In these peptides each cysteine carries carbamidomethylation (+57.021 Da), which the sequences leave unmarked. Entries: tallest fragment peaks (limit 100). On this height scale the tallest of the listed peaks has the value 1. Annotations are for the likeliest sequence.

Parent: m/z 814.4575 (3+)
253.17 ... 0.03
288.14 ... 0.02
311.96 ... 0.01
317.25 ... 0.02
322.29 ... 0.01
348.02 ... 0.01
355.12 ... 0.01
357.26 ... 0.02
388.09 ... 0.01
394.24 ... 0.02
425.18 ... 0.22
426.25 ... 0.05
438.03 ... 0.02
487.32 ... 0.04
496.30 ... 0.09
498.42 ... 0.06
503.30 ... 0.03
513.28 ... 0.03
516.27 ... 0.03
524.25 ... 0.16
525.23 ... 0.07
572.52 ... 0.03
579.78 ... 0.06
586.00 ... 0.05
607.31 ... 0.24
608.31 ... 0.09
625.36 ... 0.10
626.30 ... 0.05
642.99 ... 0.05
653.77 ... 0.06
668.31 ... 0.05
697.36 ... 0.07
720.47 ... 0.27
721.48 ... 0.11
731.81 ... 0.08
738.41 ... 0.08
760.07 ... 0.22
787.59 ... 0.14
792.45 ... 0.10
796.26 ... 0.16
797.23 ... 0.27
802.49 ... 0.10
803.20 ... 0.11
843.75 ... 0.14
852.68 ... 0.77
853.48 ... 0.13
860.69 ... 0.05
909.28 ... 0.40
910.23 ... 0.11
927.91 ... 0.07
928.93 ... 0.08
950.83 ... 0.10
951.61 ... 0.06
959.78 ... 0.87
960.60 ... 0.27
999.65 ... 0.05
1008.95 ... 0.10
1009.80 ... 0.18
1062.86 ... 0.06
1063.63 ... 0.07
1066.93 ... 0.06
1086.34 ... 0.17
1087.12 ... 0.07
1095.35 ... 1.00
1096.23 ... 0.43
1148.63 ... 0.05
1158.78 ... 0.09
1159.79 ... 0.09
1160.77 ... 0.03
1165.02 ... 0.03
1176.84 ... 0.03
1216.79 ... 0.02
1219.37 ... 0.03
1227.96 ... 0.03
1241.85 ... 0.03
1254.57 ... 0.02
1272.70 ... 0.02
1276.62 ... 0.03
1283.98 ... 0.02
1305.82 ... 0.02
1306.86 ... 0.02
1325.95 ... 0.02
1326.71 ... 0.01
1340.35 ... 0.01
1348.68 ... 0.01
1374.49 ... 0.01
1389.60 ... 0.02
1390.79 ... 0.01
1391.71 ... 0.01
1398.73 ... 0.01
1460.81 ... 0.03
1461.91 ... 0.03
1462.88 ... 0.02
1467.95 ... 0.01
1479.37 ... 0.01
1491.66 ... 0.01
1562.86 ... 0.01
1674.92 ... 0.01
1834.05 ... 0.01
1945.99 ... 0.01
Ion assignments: [(697.36, "y6"), (1158.78, "y10"), (579.78, "y10++"), (1461.91, "y13 +GVM[Oxidation]"), (731.81, "y13++"), (760.07, "y14++ +G"), (852.68, "y16++ +AN"), (909.28, "y17++ +I"), (959.78, "y18++ +T"), (1008.95, "y19++ +V"), (1066.93, "y20++ +D"), (1095.35, "y21++ +G"), (253.17, "b2 +[Delta:H(2)C(2)]-LL"), (425.18, "b4 +GD"), (524.25, "b5 +V"), (625.36, "b6 +T"), (738.41, "b7 +I"), (1086.34, "y21-H2O++"), (607.31, "b6-H2O"), (720.47, "b7-H2O"), (792.45, "b8-NH3"), (496.30, "a5"), (950.83, "y18-H2O++ or y18-NH3++"), (426.25, "b4 isotope"), (525.23, "b5 isotope"), (608.31, "b6-H2O isotope"), (626.30, "b6 isotope"), (721.48, "b7-H2O isotope"), (1462.88, "y13 isotope")]
First choice: [Delta:H(2)C(2)]-LLGDVTIANGGVM[Oxidation]PNIHNLLLPK 85% / anything else 15%
Calculated monoisotopic mass: 2440.3512 Da
Intensity explained: 60%
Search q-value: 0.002
Precursor neutral mass: 2440.351 Da
Order taken from the database: L1-L2, A8-N9, G11-M13, P14-H17, N18-K23

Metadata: Sample source (organism): Arabidopsis thaliana. For digestion, trypsin was used. Instrument of acquisition: LTQ Orbitrap Velos. The fragment scans are low resolution (about ±0.5 m/z).